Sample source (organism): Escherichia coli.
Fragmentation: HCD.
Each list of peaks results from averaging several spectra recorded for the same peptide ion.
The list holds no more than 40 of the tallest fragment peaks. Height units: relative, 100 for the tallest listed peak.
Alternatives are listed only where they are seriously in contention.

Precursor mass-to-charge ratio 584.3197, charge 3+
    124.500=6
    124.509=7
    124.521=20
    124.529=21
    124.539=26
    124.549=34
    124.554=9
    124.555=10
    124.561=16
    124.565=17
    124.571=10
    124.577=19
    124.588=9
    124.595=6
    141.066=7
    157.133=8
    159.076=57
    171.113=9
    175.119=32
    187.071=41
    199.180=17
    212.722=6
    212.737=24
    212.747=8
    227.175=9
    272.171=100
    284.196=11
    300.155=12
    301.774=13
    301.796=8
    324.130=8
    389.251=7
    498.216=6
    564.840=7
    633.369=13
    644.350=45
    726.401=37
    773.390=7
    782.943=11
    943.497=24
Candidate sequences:
#1 DALGEHILERVETIR: 0.90
PTMs: none; Chemical formula: C75H127N23O25; Monoisotopic mass: 1749.9373 Da; Share of listed intensity explained: 31%; Taxon: Escherichia coli; Residues the ladder does not order: D1-A2, G4-E5, I7-E12, T13-I14
Marked peaks:
175.119: y1
389.251: y3
564.840: y9(2+)
633.369: y10(2+)
726.401: y12(2+)
782.943: y13(2+)
187.071: b2
300.155: b3
159.076: a2
324.130: internal GEH